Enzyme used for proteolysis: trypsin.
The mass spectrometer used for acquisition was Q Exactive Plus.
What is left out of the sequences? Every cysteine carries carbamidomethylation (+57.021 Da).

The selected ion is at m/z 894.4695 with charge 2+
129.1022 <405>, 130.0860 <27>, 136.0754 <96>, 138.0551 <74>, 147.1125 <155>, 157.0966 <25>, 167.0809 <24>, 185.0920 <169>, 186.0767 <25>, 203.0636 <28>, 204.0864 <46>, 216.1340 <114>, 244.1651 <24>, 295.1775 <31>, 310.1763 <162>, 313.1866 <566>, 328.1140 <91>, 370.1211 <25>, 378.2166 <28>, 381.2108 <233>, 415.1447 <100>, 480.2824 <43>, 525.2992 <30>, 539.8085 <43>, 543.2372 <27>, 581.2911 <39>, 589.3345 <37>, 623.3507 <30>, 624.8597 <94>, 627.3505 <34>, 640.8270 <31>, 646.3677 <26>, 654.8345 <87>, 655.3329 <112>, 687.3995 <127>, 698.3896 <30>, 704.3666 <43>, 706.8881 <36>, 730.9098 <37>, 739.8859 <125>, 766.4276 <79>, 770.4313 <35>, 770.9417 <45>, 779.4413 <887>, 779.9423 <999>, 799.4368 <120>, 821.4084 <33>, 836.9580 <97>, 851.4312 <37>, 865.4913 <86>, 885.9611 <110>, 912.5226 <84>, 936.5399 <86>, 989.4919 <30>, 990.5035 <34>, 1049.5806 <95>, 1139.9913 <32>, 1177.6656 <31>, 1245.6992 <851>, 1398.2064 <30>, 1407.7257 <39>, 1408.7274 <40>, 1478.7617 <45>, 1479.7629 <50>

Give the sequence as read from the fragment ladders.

Neutral precursor mass: 1786.924 Da, from m/z 894.4695 at charge 2+.

y series, C-terminal residue first, counted from water plus a proton (19.018):
y1 147.1125: +128.0947 = K
y2 310.1763: +163.0638 = Y
y3 381.2108: +71.0345 = A
y4 480.2824: +99.0716 = V
y5 627.3505: +147.0681 = F
y6 698.3896: +71.0391 = A
y7 799.4368: +101.0472 = T
y8 912.5226: +113.0858 = L/I
y9 1049.5806: +137.0580 = H
y11 1245.6992: +196.1186 = maybe P + V; order not shown
Step from the last y ion to MH+: 542.23 = a gap, left open

b series from the N-terminal end, starting value H+ (1.007):
b 328.1140: +327.1067 = a gap, left open
b 415.1447: +87.0307 = S
b 543.2372: +128.0925 = K
b 989.4919: +446.2547 = a gap, left open
b 1407.7257: +418.2338 = a gap, left open
b 1478.7617: +71.0360 = A
Step from the last b ion to MH+ less water: 291.16 = maybe K + Y; order not shown

Putting the steps together: (327.1067 Da)SK(196.1186 Da)HLTAFVAYK. This is not a full sequence. Mass does not tell L from I, so L stands for either.

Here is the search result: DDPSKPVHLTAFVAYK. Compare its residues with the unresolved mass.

DDP weighs 327.107, for the gap of 327.1067.
PV weighs 196.121, for the gap of 196.1186.
The whole peptide comes to 1786.925 Da, against 1786.924 measured.

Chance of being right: 0.99
Labelled peaks: y1-18 (129.1022); y1-17 (130.0860); imm(Y) (136.0754); y1 (147.1125); PS-28 internal (157.0966); PS-18 internal (167.0809); PS internal (185.0920); a2 (203.0636); SK internal (216.1340); PSK-18 internal (295.1775); y2 (310.1763); PSK internal (313.1866); b3 (328.1140); y3 (381.2108); b4 (415.1447); y4 (480.2824); y9(2+) (525.2992); b5 (543.2372); b11(2+) (581.2911); y11(2+) (623.3507); y5 (627.3505); PSKPVH internal (646.3677); b12(2+) (654.8345); b12(2+) M+1 (655.3329); y12(2+) (687.3995); y6 (698.3896); b13(2+) (704.3666); y13(2+) (730.9098); b14(2+) (739.8859); y14-18(2+) (770.4313); y14-17(2+) (770.9417); y14(2+) (779.4413); y14(2+) M+1 (779.9423); y7 (799.4368); b15(2+) (821.4084); y15(2+) (836.9580); p-17(2+) (885.9611); y8 (912.5226); b9 (989.4919); b9 M+1 (990.5035); y9 (1049.5806); y11 (1245.6992); b13 (1407.7257); b13 M+1 (1408.7274); b14 (1478.7617); b14 M+1 (1479.7629)